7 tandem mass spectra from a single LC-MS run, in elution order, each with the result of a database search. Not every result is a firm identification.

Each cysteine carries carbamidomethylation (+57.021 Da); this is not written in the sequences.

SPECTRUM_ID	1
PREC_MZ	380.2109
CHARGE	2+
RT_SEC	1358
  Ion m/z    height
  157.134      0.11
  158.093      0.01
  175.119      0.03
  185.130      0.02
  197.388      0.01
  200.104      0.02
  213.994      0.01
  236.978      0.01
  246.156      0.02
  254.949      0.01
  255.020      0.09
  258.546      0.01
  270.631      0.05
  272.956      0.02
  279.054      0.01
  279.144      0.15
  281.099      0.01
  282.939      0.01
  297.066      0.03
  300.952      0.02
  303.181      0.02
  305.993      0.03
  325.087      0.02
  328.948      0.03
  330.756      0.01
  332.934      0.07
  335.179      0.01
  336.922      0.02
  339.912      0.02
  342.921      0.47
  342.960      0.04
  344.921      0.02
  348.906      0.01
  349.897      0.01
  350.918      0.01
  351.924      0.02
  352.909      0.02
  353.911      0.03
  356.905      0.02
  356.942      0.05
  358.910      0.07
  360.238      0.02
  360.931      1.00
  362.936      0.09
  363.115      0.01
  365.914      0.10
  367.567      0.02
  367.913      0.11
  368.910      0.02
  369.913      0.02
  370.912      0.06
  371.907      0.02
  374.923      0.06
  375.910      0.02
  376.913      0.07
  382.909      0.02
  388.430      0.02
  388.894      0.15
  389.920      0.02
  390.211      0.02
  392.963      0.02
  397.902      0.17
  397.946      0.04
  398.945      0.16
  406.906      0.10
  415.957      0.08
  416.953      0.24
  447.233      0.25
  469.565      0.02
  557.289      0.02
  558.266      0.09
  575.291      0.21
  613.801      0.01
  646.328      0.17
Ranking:
1. LAQGSGAR | 99%
Mods: none
Matched intensity: 22%
Neutral mass: 758.407 Da
Matched peaks:
175.119: y(1)+
246.156: y(2)+
303.181: y(3)+
390.211: y(4)+
447.233: y(5)+
575.291: y(6)+
646.328: y(7)+
185.130: b(2)+
158.093: y(1)-NH3+
558.266: y(6)-NH3+
279.144: y(6)-H2O++
157.134: a(2)+

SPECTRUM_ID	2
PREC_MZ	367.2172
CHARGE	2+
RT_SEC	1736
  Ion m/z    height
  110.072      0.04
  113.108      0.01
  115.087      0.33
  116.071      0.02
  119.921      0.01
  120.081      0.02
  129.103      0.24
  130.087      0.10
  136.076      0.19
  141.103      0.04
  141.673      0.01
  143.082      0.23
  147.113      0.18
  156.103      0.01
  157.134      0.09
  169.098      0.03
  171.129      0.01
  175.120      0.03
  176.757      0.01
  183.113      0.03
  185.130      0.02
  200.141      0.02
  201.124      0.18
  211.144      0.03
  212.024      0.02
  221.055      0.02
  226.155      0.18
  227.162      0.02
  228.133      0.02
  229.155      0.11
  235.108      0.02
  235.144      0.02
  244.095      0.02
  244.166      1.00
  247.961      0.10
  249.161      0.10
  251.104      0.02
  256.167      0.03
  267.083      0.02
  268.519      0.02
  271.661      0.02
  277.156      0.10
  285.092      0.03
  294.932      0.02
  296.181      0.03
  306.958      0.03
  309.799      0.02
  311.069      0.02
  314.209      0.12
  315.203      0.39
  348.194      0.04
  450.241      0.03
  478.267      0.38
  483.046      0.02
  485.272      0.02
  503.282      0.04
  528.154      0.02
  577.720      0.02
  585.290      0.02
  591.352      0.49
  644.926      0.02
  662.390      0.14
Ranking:
1. AALYAPK | 99%
Mods: none
Matched intensity: 77%
Neutral mass: 732.420 Da
Matched peaks:
147.113: y(1)+
244.166: y(2)+
315.203: y(3)+
478.267: y(4)+
591.352: y(5)+
296.181: y(5)++
662.390: y(6)+
143.082: b(2)+
256.167: b(3)+
129.103: y(1)-H2O+
130.087: y(1)-NH3+
226.155: y(2)-H2O+
115.087: a(2)+
141.103: int AP-CO
157.134: int AL-CO
169.098: int AP
185.130: int AL
235.108: int YA
249.161: int LY-CO
277.156: int LY
348.194: int ALY
136.076: Imm-Y

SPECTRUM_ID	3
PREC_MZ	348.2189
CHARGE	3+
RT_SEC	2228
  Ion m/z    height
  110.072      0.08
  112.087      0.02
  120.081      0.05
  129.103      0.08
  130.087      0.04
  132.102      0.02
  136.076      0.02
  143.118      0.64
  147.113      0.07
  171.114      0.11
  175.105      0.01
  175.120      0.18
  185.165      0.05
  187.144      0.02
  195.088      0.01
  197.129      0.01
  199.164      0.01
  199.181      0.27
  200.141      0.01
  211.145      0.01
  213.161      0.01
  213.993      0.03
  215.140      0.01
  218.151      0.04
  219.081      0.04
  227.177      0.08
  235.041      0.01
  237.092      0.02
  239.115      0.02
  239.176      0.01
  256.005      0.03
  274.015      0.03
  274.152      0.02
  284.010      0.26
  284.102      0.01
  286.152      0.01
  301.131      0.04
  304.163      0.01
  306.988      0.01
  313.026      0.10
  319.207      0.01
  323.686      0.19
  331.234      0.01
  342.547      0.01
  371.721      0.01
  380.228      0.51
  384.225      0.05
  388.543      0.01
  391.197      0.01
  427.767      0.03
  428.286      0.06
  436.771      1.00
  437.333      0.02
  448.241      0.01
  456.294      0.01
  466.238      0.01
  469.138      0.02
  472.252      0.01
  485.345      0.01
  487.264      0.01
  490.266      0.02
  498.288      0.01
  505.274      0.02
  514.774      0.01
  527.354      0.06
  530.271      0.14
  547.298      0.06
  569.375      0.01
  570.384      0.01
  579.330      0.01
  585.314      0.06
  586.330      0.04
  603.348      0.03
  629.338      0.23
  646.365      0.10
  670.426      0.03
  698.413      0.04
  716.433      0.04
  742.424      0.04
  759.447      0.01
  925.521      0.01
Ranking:
1. GLLIVSRER | 99%
Mods: none
Matched intensity: 68%
Neutral mass: 1041.635 Da
Matched peaks:
175.120: y(1)+
304.163: y(2)+
547.298: y(4)+
274.152: y(4)++
646.365: y(5)+
323.686: y(5)++
759.447: y(6)+
380.228: y(6)++
436.771: y(7)++
171.114: b(2)+
286.152: y(2)-H2O+
530.271: y(4)-NH3+
629.338: y(5)-NH3+
742.424: y(6)-NH3+
427.767: y(7)-H2O++
143.118: a(2)+
185.165: int IV-CO
199.181: int LL-CO
213.161: int IV
227.177: int LL
456.294: int IVSR
472.252: int VSRE
112.087: Imm-R-NH3

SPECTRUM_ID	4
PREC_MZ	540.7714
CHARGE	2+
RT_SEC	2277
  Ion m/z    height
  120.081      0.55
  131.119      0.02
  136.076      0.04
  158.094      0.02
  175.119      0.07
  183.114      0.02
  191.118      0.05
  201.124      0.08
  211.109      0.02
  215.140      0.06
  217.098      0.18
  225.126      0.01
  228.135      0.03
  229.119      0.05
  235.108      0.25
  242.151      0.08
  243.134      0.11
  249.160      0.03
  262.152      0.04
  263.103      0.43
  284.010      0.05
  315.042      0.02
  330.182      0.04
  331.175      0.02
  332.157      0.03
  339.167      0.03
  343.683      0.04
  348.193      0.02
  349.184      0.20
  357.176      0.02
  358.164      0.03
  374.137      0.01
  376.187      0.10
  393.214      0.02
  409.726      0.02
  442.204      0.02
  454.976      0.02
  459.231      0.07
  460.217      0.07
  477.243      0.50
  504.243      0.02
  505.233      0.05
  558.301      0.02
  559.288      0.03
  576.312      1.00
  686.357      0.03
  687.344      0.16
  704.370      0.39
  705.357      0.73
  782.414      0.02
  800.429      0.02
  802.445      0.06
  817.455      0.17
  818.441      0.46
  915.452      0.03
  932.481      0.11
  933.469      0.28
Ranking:
1. FDIQ(deam)VQSSR | 98%
Mods: deamidation on Q4
Matched intensity: 79%
Neutral mass: 1079.528 Da
Matched peaks:
175.119: y(1)+
262.152: y(2)+
349.184: y(3)+
477.243: y(4)+
576.312: y(5)+
705.357: y(6)+
818.441: y(7)+
409.726: y(7)++
933.469: y(8)+
263.103: b(2)+
376.187: b(3)+
505.233: b(4)+
158.094: y(1)-NH3+
331.175: y(3)-H2O+
332.157: y(3)-NH3+
459.231: y(4)-H2O+
460.217: y(4)-NH3+
558.301: y(5)-H2O+
559.288: y(5)-NH3+
687.344: y(6)-H2O+
800.429: y(7)-H2O+
915.452: y(8)-H2O+
235.108: a(2)+
348.193: a(3)+
201.124: int DI-CO
215.140: int IQ(deam)-CO
228.135: int VQ
229.119: int DI
243.134: int IQ(deam)
357.176: int Q(deam)VQ
358.164: int DIQ(deam)
120.081: Imm-F

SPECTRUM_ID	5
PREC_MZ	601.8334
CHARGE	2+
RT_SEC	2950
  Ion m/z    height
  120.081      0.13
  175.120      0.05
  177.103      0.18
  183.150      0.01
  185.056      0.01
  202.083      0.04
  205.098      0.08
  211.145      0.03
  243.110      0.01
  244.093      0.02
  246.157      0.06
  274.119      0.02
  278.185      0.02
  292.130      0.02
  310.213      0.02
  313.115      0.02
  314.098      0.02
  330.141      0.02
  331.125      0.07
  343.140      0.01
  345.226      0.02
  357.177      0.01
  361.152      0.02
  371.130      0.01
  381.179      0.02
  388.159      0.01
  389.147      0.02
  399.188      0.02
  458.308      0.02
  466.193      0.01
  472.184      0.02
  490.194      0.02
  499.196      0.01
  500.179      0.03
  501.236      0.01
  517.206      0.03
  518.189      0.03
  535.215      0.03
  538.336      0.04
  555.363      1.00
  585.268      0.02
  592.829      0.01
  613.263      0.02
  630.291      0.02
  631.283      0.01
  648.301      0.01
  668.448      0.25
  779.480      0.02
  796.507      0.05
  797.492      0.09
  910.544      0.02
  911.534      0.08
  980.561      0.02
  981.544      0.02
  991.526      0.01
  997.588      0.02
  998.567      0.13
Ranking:
1. GFSNQ(deam)IPLVAR | 55%
2. GFSN(deam)QIPLVAR | 45%
The doubt is over which residue is modified.
Neutral mass: 1201.652 Da
Matched peaks (first sequence):
175.120: y(1)+
246.157: y(2)+
345.226: y(3)+
458.308: y(4)+
555.363: y(5)+
278.185: y(5)++
668.448: y(6)+
797.492: y(7)+
911.534: y(8)+
998.567: y(9)+
205.098: b(2)+
292.130: b(3)+
535.215: b(5)+
648.301: b(6)+
538.336: y(5)-NH3+
980.561: y(9)-H2O+
981.544: y(9)-NH3+
274.119: b(3)-H2O+
388.159: b(4)-H2O+
389.147: b(4)-NH3+
517.206: b(5)-H2O+
518.189: b(5)-NH3+
630.291: b(6)-H2O+
177.103: a(2)+
592.829: precursor-H2O++
183.150: int IP-CO
202.083: int SN
211.145: int IP
244.093: int NQ(deam)
310.213: int PLV
313.115: int SNQ(deam)-H2O
331.125: int SNQ(deam)
357.177: int NQ(deam)I
120.081: Imm-F

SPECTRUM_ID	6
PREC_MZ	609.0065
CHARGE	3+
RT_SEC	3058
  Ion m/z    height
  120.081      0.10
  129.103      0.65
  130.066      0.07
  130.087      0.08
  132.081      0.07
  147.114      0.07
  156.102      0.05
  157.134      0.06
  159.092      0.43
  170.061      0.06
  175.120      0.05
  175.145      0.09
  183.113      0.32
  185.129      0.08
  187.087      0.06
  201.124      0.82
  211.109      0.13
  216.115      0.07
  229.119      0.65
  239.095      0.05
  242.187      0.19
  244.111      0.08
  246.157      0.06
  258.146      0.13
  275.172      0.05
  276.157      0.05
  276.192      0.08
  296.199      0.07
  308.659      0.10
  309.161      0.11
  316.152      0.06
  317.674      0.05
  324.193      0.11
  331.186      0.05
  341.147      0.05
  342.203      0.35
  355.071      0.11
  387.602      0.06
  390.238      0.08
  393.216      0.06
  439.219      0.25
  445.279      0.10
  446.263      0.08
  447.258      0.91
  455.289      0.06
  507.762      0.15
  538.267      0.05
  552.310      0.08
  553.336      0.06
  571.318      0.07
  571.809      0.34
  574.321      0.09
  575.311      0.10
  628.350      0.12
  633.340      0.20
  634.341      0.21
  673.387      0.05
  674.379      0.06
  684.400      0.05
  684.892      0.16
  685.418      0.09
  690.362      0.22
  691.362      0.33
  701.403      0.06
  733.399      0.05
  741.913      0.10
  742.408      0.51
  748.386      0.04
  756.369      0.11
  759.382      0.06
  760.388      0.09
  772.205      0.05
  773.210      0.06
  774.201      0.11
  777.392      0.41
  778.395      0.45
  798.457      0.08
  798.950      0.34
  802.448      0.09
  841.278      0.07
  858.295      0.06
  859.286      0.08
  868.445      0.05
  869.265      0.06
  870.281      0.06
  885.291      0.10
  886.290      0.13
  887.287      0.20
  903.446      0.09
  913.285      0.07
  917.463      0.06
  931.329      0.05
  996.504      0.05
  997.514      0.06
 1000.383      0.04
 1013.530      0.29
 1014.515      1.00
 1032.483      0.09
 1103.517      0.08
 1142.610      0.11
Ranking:
1. EVIDLLKPDQ(deam)VEGIQK | 60%
2. EVIDLLKPDQVEGIQ(deam)K | 40%
The doubt is over which residue is modified.
Neutral mass: 1823.998 Da
Matched peaks (first sequence):
147.114: y(1)+
275.172: y(2)+
445.279: y(4)+
574.321: y(5)+
673.387: y(6)+
917.463: y(8)+
1014.515: y(9)+
507.762: y(9)++
1142.610: y(10)+
571.809: y(10)++
628.350: y(11)++
684.892: y(12)++
742.408: y(13)++
798.950: y(14)++
229.119: b(2)+
342.203: b(3)+
129.103: y(1)-H2O+
130.087: y(1)-NH3+
258.146: y(2)-NH3+
996.504: y(9)-H2O+
733.399: y(13)-H2O++
211.109: b(2)-H2O+
324.193: b(3)-H2O+
439.219: b(4)-H2O+
552.310: b(5)-H2O+
446.263: b(8)-NH3++
201.124: a(2)+
455.289: int IDLL
997.514: y(9)-H2O+ 13C

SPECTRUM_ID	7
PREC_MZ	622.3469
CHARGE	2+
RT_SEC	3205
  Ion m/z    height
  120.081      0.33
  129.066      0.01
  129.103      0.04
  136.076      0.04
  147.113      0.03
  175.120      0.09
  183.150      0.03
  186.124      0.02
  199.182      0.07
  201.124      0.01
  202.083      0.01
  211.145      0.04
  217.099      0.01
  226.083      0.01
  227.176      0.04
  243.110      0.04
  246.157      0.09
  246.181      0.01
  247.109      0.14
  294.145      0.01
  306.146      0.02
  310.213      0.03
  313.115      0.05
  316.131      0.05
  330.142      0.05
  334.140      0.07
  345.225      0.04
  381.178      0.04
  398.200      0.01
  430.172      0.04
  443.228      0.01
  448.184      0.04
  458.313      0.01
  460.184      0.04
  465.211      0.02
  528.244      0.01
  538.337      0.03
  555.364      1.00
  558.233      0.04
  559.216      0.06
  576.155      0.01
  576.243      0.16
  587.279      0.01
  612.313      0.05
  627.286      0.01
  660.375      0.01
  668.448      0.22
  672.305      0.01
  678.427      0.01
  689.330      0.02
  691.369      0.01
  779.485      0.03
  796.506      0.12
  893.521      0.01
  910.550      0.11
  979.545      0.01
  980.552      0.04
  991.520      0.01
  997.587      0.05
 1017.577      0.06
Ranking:
1. (ac)-GFSNQIPLVAR | 99%
Mods: acetylation on the N-terminus
Matched intensity: 82%
Neutral mass: 1242.679 Da
Matched peaks:
175.120: y(1)+
246.157: y(2)+
345.225: y(3)+
458.313: y(4)+
555.364: y(5)+
668.448: y(6)+
796.506: y(7)+
910.550: y(8)+
997.587: y(9)+
247.109: b(2)+
334.140: b(3)+
448.184: b(4)+
576.243: b(5)+
689.330: b(6)+
538.337: y(5)-NH3+
779.485: y(7)-NH3+
893.521: y(8)-NH3+
980.552: y(9)-NH3+
316.131: b(3)-H2O+
430.172: b(4)-H2O+
558.233: b(5)-H2O+
559.216: b(5)-NH3+
672.305: b(6)-NH3+
306.146: a(3)+
183.150: int IP-CO
202.083: int SN
211.145: int IP
243.110: int NQ
310.213: int PLV
330.142: int SNQ
443.228: int SNQI
120.081: Imm-F

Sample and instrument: Sample species: Homo sapiens. Digestion: trypsin. Fragmentation by HCD.